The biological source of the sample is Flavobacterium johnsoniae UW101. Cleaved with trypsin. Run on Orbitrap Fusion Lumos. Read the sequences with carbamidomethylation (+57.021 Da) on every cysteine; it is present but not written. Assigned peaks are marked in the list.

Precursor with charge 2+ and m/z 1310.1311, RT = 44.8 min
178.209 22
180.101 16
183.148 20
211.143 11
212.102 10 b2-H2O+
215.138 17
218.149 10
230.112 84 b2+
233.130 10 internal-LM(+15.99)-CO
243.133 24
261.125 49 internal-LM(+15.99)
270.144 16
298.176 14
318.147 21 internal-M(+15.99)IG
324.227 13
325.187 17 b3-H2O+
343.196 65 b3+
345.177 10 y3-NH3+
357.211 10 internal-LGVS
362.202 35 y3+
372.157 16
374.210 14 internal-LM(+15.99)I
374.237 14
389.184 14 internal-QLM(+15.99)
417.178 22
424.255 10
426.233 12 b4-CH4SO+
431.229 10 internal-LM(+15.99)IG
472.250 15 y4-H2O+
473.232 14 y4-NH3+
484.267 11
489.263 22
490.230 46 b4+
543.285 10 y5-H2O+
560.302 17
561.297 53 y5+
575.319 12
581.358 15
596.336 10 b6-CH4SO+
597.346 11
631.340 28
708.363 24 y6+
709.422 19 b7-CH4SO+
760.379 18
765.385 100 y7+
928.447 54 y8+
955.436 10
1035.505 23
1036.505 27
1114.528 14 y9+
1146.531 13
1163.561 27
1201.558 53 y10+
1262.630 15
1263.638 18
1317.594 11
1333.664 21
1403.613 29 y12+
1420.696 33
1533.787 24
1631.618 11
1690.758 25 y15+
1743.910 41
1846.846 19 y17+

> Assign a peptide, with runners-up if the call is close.
TQLM(+15.99)IGLGVSSISDSWYGFAQNTK
How sure: 0.99
Runners-up: nothing close

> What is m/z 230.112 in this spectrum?
That's b2+ at m/z 230.112, in other words the first 2 residues (TQ), charge 1+.

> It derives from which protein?
Coproporphyrinogen-III oxidase (Fjoh_2542, A5FGU6), residues 319 to 342.

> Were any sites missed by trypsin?
Missed cleavages: none.

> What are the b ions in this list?
b2, b3 and b4.